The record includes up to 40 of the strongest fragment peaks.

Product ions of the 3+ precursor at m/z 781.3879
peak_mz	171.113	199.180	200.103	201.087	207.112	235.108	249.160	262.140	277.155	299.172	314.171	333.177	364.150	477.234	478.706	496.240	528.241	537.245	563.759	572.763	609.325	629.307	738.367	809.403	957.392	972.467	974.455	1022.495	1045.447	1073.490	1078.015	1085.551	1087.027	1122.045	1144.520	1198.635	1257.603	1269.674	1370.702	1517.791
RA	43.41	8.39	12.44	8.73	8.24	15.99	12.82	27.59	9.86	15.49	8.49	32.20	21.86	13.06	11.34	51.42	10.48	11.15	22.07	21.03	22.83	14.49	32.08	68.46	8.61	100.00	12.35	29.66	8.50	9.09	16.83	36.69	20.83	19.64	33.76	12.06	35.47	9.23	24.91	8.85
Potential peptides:
1) VAQSC(cam)AAHFTALLYAEIYADK - confident, 99%
Calculated monoisotopic mass: 2341.1413 Da; Precursor error: +0.3 ppm; Matched intensity: 89%; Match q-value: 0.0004; Protein match: Serine-protein kinase ATM (ATM, Q13315); Protein positions: 1944-1964; Species: Homo sapiens; Neutral mass: 2341.142 Da
Assignments:
972.467 y(8)
809.403 y(7)
496.240 y(4)
171.113 b(2)
1085.551 y(9)
1257.603 b(12)
1144.520 b(11)
333.177 y(3)
738.367 y(6)
1022.495 y(18)++
262.140 y(2)
609.325 y(5)
563.759 b(11)-H2O++
364.150 internal-YAE
572.763 b(11)++
1122.045 y(20)++
1078.015 y(19)-NH3++
235.108 internal-YA
299.172 b(3)
629.307 b(12)++
477.234 internal-LYAE
249.160 internal-LY-CO
200.103 internal-AQ
1198.635 y(10)
537.245 b(10)++
528.241 b(10)-H2O++
277.155 internal-LY
1269.674 y(11)
1073.490 b(10)
1517.791 y(13)
201.087 internal-AE
314.171 internal-AEI
207.112 internal-YA-CO

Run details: Biological source: Homo sapiens. The proteins were cleaved with trypsin. The spectra were recorded on Orbitrap Exploris 480. Fragment peaks have been charge-reduced to 1+ wherever their charge could be determined.